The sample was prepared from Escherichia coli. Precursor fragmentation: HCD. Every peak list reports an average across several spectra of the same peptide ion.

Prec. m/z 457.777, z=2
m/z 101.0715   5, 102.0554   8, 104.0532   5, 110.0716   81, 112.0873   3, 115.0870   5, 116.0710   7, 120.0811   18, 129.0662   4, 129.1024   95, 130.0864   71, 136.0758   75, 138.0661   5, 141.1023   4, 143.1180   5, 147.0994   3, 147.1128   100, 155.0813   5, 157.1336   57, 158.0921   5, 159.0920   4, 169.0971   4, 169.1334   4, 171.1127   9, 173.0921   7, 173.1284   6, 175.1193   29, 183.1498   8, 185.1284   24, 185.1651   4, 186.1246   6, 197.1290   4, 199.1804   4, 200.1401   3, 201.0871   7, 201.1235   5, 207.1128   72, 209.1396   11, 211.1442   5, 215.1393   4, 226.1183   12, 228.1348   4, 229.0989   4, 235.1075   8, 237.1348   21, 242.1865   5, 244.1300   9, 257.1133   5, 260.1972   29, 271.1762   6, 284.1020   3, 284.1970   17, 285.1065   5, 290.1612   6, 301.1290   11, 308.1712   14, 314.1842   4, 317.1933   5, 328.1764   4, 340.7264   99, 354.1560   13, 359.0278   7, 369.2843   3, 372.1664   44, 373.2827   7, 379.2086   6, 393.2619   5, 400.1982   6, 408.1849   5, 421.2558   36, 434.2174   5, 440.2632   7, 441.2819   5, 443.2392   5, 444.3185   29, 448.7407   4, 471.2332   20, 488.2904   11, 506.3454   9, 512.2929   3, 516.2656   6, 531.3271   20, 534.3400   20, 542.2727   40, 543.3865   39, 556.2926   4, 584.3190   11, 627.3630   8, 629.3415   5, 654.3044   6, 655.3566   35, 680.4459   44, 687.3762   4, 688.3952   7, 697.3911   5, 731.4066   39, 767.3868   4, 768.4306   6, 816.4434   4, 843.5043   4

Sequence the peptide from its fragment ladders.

A precursor at m/z 457.777 with charge 2+ means a neutral mass of 913.539 Da.

y series, read from the C-terminus, starting from water plus a proton (19.018):
y1 147.1128: +128.0950 = K
y2 260.1972: +113.0844 = L/I
y3 373.2827: +113.0855 = L/I
y4 444.3185: +71.0358 = A
y5 543.3865: +99.0680 = V
y6 680.4459: +137.0594 = H
y7 843.5043: +163.0584 = Y
From the last y ion to the whole peptide (MH+): 71.04 = A

b fragments, read from the N-terminus, starting with one proton (1.007):
b2 235.1075: +234.1002 = a gap that could be A + Y, or F + S, or H + P
b3 372.1664: +137.0589 = H
b4 471.2332: +99.0668 = V
b5 542.2727: +71.0395 = A
b6 655.3566: +113.0839 = L/I
Delta mass, final b ion to full peptide (MH+ minus water): 241.18 = a gap that could be K + L/I

Assigned peptide AYHVALIK, theoretical mass 913.539 Da. Telling L from I takes more than these masses.

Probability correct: 99%
Peak annotations: 110.0716: immonium H | 129.1024: y1-H2O | 130.0864: y1-NH3 | 136.0758: immonium Y | 143.1180: internal-VA-CO | 147.1128: y1 | 157.1336: internal-AL-CO | 171.1127: internal-VA | 185.1284: internal-AL | 207.1128: a2 | 209.1396: internal-HV-CO | 235.1075: b2 | 237.1348: internal-HV | 242.1865: y2-H2O | 260.1972: y2 | 284.1970: internal-VAL | 301.1290: internal-YH | 308.1712: internal-HVA | 340.7264: y6^2+ | 354.1560: b3-H2O | 372.1664: b3 | 373.2827: y3 | 400.1982: internal-YHV | 421.2558: internal-HVAL | 443.2392: a4 | 444.3185: y4 | 471.2332: b4 | 542.2727: b5 | 543.3865: y5 | 627.3630: a6 | 655.3566: b6 | 680.4459: y6 | 843.5043: y7